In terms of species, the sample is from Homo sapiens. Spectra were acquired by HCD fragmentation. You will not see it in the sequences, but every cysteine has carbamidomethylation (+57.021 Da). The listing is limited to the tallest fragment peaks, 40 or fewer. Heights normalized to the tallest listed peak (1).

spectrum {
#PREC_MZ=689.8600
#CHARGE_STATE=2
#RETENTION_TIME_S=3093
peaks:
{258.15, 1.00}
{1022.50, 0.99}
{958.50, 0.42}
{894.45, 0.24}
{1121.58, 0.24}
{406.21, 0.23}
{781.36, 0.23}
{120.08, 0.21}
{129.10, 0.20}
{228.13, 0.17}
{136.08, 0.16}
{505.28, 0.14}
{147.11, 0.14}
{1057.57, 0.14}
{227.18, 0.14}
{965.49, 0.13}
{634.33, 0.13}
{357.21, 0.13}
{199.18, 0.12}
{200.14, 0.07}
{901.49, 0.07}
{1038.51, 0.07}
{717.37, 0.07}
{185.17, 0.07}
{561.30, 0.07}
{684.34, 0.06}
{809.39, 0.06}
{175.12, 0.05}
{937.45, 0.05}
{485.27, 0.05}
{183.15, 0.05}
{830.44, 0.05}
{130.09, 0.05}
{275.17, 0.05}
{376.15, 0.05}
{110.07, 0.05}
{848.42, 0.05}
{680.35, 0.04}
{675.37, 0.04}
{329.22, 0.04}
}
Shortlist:
1. SGIVGALM[+15.9949]EVMQK (99%)
Precursor error: +4.2 ppm
Intensity explained: 79%
Protein: Actin nucleation-promoting factor WASL (WASL, O00401)
Organism: Homo sapiens
Neutral mass: 1377.705 Da
Order taken from the database: S1-I3
What each peak is:
147.11 y1
275.17 y2
406.21 y3
505.28 y4
634.33 y5
781.36 y6
894.45 y7
965.49 y8
1022.50 y9
1121.58 y10
561.30 y10^2
258.15 b3
357.21 b4
485.27 b6
129.10 y1-18
130.09 y1-17
717.37 y6-64
901.49 y8-64
958.50 y9-64
1057.57 y10-64
329.22 a4
228.13 internal VGA
376.15 internal M[+15.9949]EV